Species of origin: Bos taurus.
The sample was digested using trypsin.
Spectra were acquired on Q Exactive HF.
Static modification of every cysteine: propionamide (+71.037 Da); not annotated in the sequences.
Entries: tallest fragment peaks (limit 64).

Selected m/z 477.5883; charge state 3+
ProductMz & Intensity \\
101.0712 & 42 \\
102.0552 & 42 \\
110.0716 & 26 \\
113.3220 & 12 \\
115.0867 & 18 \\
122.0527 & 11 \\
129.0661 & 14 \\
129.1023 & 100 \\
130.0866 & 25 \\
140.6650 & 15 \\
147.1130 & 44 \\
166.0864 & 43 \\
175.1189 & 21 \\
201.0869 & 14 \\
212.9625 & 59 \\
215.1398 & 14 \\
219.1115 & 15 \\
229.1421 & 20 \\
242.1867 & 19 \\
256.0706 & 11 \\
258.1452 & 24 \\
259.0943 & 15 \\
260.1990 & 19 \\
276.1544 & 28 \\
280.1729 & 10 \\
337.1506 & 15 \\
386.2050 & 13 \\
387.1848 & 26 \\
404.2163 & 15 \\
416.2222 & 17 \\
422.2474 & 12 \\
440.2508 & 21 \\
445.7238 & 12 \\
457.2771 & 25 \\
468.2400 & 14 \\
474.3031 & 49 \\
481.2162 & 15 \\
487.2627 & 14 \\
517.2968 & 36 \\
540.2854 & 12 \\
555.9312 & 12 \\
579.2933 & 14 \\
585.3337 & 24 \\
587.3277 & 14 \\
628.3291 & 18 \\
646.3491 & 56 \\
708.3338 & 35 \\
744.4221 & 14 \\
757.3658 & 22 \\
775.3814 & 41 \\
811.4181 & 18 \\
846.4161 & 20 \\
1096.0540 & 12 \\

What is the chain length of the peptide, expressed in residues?
Its length is 12 residues.

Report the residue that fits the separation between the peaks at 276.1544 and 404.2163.
Delta = 128.0619; match: glutamine (Q) (residue mass 128.0586).

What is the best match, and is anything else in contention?
1) KLSQQAEELQEK: 0.99

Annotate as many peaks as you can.
mz,ion
147.1130,y1
276.1544,y2
404.2163,y3
517.2968,y4
646.3491,y5
775.3814,y6
846.4161,y7
242.1867,b2
457.2771,b4
229.1421,b4^2
585.3337,b5
129.1023,y1-18
130.0866,y1-17
258.1452,y2-18
386.2050,y3-18
387.1848,y3-17
628.3291,y5-18
757.3658,y6-18
440.2508,b4-17
101.0712,immonium Q
102.0552,immonium E

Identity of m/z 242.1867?
Ion: b2. m/z: 242.1867. Corresponds to the first 2 residues (KL), charge 1+.

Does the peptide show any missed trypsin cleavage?
1 found, after K1.